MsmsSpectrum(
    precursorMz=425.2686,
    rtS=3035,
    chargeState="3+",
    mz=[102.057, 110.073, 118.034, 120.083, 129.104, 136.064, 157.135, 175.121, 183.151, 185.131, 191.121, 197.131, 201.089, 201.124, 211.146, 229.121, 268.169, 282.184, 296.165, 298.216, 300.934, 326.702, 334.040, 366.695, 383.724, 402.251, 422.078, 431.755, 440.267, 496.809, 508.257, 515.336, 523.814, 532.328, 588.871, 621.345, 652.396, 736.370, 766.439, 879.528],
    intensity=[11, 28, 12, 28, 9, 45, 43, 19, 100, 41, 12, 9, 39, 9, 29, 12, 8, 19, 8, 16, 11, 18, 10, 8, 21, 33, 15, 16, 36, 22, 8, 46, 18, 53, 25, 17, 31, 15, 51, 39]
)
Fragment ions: 175.121 [y1]; 402.251 [y3]; 515.336 [y4]; 652.396 [y5]; 326.702 [y5++]; 766.439 [y6]; 383.724 [y6++]; 879.528 [y7]; 440.267 [y7++]; 496.809 [y8++]; 532.328 [y9++]; 588.871 [y10++]; 211.146 [b2]; 282.184 [b3]; 431.755 [y7-NH3++]; 523.814 [y9-NH3++]; 183.151 [a2]; 157.135 [int(LA-CO)]; 185.131 [int(LA)]; 298.216 [int(LAI)]; 110.073 [H immonium]
Candidates, best first:
1. PLAIINHLNLR, 0.99
PTMs: none | Elemental formula: C58H100N18O14 | Calculated mass: 1272.7666 Da | Precursor mass error: +13.6 ppm | Intensity explained: 71% | Backbone bonds with an ion: 9 of 10 | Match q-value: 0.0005 | Neutral mass: 1272.784 Da | Residues whose order the peaks leave open: N9-L10

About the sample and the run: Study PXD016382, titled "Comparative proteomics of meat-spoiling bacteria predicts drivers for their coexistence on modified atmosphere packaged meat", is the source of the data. Sample details: material: bacterial cells; medium: meat simulation medium; time: exponential growth phase. The protease here was trypsin. Fragmentation by HCD; spectra measured on Q Exactive HF-X.